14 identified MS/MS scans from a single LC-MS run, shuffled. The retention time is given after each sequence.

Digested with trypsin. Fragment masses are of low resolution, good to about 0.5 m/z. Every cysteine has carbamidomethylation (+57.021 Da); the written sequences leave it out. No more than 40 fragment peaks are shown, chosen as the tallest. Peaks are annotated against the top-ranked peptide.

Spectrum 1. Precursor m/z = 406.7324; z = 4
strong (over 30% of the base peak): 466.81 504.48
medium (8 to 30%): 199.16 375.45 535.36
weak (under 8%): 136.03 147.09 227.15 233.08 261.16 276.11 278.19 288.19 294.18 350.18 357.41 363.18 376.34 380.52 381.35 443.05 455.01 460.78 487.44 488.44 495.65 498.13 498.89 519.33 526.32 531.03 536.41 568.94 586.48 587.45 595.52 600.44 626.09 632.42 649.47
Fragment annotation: y12+++ (466.81); b9++ or y13+++ (504.48); y3 or b7++ (375.45); a2 (199.16); y2 (276.11); b10++ (568.94); b2 (227.15); y8++ (487.44)
Peptide: LIAHESVKEEIVTR
Chance of being right: 99%
Recorded at 32.8 min

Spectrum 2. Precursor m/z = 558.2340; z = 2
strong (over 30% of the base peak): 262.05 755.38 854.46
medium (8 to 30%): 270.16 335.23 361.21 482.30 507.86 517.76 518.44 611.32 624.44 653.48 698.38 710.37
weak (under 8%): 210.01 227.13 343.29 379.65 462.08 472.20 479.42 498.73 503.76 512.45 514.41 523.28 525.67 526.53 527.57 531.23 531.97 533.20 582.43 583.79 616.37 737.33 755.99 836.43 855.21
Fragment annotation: y6 (755.38); y7 (854.46); b2 (262.05); y5 (698.38); y3 (482.30); y8++ (507.86); b3 (361.21); y4 (611.32); y2 (335.23); y6-H2O (737.33); y7-H2O (836.43); b3-H2O (343.29); b6-H2O (616.37)
Peptide: TCVGSEFCR
Chance of being right: 99%
Recorded at 31.0 min

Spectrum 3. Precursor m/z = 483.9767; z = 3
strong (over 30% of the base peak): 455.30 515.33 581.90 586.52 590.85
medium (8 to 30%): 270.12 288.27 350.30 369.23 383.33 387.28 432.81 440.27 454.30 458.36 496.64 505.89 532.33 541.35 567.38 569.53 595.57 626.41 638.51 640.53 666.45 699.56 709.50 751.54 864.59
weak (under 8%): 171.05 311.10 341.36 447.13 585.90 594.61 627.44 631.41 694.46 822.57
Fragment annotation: y5 (515.33); y12++ (590.85); b13++ (581.90); y9++ (455.30); y6 (586.52); y13++ (640.53); b9++ (432.81); b6 or y11++ (541.35); y4 (458.36); b3 (270.12); b8 (751.54); y3 (387.28); b5 (440.27); b9 (864.59); y10++ (505.89); b12++ or y11-H2O++ (532.33); b4 (369.23); y7++ (350.30); y2 (288.27); y7 (699.56); b14++ or b7 (638.51); b2 (171.05); y13-H2O++ (631.41)
Peptide: GLVVATPILAGAVLR
Chance of being right: 99%
Recorded at 69.8 min

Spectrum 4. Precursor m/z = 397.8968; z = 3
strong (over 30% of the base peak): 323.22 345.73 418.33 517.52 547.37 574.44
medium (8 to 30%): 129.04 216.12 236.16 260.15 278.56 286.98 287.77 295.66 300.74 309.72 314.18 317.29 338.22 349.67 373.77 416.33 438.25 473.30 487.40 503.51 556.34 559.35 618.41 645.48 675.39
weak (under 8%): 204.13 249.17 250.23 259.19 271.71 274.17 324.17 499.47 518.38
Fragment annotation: y4 (418.33); y6 (574.44); b5 (547.37); y5 (517.52); y7++ (323.22); b6++ (309.72); y7 (645.48); b6 (618.41); b7 (675.39); y6++ (287.77); b6-H2O++ (300.74); y3 (317.29); b7++ (338.22); b9++ or y9-H2O++ (438.25); y5++ (259.19); y5 isotope (518.38); y5-H2O (499.47); y2 (204.13); b5++ (274.17)
Peptide: AKVTM[Oxidation]AGVTIGK
Chance of being right: 99%
Recorded at 40.0 min

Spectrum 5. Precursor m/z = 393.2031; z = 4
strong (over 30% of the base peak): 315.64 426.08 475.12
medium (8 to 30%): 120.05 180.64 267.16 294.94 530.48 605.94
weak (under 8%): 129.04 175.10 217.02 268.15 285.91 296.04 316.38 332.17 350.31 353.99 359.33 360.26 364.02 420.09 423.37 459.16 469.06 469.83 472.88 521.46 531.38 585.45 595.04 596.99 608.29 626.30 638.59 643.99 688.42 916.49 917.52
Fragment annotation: y11+++ (426.08); y4 (475.12); y8+++ (315.64); y3++ (180.64); a2 (267.16); y9++ (530.48); b2 or y5++ (294.94); b10++ (605.94); imm. F (120.05); y10++ (595.04); y8++ (472.88); y7++ (423.37); y1 (175.10); y11++ (638.59); b5 (626.30); b3-H2O (364.02); y6++ (359.33); y6-H2O++ (350.31)
Peptide: FFSEDVKEIDGKR
Chance of being right: 99%
Recorded at 40.1 min

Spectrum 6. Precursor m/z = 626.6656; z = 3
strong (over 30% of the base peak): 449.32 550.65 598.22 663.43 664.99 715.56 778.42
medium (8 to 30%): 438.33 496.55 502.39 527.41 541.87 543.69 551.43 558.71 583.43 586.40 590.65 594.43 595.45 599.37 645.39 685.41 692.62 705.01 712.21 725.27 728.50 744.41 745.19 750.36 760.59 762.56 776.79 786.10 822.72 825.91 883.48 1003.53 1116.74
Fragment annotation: y12++ or y6 (550.65); b7 (778.42); y7 (663.43); y5 (449.32); b13++ (664.99); b14++ (715.56); b11 (1116.74); b11++ (558.71); b10 or y11 (1003.53); y8 (762.56); y9++ or b8++ (438.33); y7-H2O (645.39); y16++ (786.10); y11++ or b10++ (502.39)
Peptide: SGYEDLIPAGIVLTGGTSK
Chance of being right: 99%
Recorded at 71.2 min

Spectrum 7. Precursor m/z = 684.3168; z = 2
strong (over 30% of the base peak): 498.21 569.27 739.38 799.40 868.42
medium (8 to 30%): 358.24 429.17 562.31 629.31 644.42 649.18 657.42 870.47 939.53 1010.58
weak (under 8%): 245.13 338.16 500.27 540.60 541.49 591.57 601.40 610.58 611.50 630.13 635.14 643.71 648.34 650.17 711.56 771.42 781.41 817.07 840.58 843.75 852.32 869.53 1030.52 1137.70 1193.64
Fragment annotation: y4 (569.27); y6 (739.38); y3 (498.21); b8 (799.40); y7 (868.42); y8 (939.53); y9 (1010.58); b6 (629.31); b9 (870.47); y10++ (562.31); b3 (358.24); b4 (429.17); b5 (500.27); b2 (245.13); b9-H2O (852.32); y2 (338.16); a8 (771.42); b10 (1030.52); b8-H2O (781.41); a6 (601.40); b6 isotope (630.13); y7 isotope (869.53); b11 (1193.64)
Peptide: DEIAAEGIACYR
Chance of being right: 99%
Recorded at 45.6 min

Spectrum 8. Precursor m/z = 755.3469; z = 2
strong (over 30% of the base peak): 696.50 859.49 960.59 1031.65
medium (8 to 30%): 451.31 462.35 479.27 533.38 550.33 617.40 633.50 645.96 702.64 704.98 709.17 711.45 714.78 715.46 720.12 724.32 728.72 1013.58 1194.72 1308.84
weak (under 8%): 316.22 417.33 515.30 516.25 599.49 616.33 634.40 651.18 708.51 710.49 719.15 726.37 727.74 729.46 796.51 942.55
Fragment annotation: y9 (1031.65); y8 (960.59); y7 (859.49); y6 (696.50); y10 (1194.72); y5 (533.38); y9-H2O (1013.58); b4 (479.27); y11 (1308.84); y11-H2O++ (645.96); y4 (462.35); b5 (550.33); a4 (451.31); b6-H2O (633.50); y8-H2O (942.55); b3 (316.22); b7-H2O (796.51); y5-H2O (515.30)
Peptide: SNNYATYYAESVK
Chance of being right: 99%
Recorded at 42.5 min

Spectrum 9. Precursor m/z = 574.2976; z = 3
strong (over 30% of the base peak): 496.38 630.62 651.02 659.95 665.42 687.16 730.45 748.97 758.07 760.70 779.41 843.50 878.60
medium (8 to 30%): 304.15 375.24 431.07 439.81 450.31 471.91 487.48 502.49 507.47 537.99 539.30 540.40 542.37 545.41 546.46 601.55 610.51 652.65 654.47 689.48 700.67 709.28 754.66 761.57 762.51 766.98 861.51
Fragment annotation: y7 (779.41); b7 (730.45); b8 (843.50); y9++ (496.38); y8 (878.60); b13++ (687.16); y12++ (659.95); y6 (665.42); y14++ (766.98); y8++ (439.81); b9++ (471.91); y4 (450.31); b3 (304.15); a4 (375.24); y9-H2O++ (487.48); y11-H2O++ (601.55); y8-NH3 (861.51); y11++ (610.51)
Peptide: GMDVVDIIVNSQTTTK
Chance of being right: 99%
Recorded at 66.6 min

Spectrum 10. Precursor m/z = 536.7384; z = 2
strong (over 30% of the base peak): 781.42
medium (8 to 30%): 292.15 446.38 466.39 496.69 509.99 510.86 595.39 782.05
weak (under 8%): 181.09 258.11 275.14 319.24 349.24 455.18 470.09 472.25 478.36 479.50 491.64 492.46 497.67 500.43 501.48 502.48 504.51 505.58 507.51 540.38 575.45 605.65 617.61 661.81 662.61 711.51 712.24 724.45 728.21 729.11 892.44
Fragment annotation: y7 (781.42); b2 (292.15); y4 (466.39); y5 (595.39); y8-H2O++ (446.38); b2-NH3 (275.14); y8-NH3 (892.44); y6 (724.45); y3 (319.24); b4 (478.36); b3 (349.24)
Peptide: YQGEEFSGR
Chance of being right: 99%
Recorded at 25.6 min

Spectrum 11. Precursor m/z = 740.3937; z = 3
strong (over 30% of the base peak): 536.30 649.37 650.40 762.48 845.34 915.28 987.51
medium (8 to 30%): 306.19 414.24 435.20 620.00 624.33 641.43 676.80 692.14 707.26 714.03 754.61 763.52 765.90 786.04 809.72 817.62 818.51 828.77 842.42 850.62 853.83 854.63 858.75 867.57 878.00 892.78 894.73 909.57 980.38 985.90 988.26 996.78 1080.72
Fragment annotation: y5 (649.37); y4 (536.30); y6 (762.48); y5 isotope (650.40); y6 isotope (763.52); b6-NH3 (624.33); y15++ (818.51); y7 (909.57); b3 (414.24); b7 (754.61); b8 (867.57); y17-H2O++ (894.73); y12++ (676.80); y9 (1080.72); b6 (641.43); y3 (435.20); y18++ (996.78); b16++ (842.42); b8-NH3 (850.62); y2 (306.19); y11++ (620.00); b15++ (786.04)
Peptide: INWVAGIINGTGNFILTEMR
Chance of being right: 99%
Recorded at 74.9 min

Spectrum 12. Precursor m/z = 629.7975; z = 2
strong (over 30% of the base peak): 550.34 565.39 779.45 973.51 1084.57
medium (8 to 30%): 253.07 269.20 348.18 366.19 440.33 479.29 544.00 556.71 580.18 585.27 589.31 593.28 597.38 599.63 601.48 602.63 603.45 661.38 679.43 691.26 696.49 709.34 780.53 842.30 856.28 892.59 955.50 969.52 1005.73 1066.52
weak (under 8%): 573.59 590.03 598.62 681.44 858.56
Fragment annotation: y8++ (565.39); b8 (1084.57); y4 (550.34); y7 (973.51); y6 (842.30); b5 (709.34); b8-H2O (1066.52); y5 (679.43); b6 (856.28); y7-H2O (955.50); b5-H2O (691.26); b7 (969.52); b4 (580.18); b2-NH3 (269.20); y5-H2O (661.38); a5 (681.44)
Peptide: ERMYEFLDR
Chance of being right: 99%
Recorded at 45.6 min

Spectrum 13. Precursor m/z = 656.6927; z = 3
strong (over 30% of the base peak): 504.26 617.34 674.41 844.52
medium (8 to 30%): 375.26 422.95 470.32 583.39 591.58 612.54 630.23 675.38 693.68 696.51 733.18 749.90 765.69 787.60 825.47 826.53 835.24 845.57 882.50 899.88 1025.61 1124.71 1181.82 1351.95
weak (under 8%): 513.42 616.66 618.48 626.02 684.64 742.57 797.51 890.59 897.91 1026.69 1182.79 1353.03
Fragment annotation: y6 (674.41); y4 (504.26); y8 (844.52); y5 (617.34); b12 (1181.82); y17++ (899.88); y6 isotope (675.38); b11 (1124.71); b7 (696.51); b8 (825.47); b10 (1025.61); y14++ (749.90); y16++ (835.24); b6 (583.39); y7 (787.60); y13++ (693.68); b15++ (733.18); y3 (375.26); b5 (470.32); b14 (1351.95); b12++ (591.58); y8++ (422.95); y8 isotope (845.57); b10++ (513.42); y5 isotope (618.48); b10 isotope (1026.69); y13-H2O++ (684.64); b14 isotope (1353.03); b12 isotope (1182.79); y17-H2O++ (890.59)
Peptide: GLEGLLIEEAVGLGLEEAR
Chance of being right: 99%
Recorded at 74.4 min

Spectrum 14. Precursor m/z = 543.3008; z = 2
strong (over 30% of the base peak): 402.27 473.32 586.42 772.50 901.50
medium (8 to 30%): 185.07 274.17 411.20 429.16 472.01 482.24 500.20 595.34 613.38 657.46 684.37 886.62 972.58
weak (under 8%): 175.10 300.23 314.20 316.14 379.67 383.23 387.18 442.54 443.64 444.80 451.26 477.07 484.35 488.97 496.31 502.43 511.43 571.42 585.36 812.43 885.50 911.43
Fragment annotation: y4 (473.32); y5 (586.42); y8 (901.50); y7 (772.50); y3 (402.27); b5 (500.20); y6 (657.46); b6 (613.38); y9 (972.58); b4 (429.16); b4-H2O (411.20); b7 (684.37); b2 (185.07); b5-H2O (482.24); b6-H2O (595.34); b9 (911.43); a6 (585.36); y8++ (451.26); b3 (314.20); y1 (175.10)
Peptide: IAEDAIANIR
Chance of being right: 99%
Recorded at 36.8 min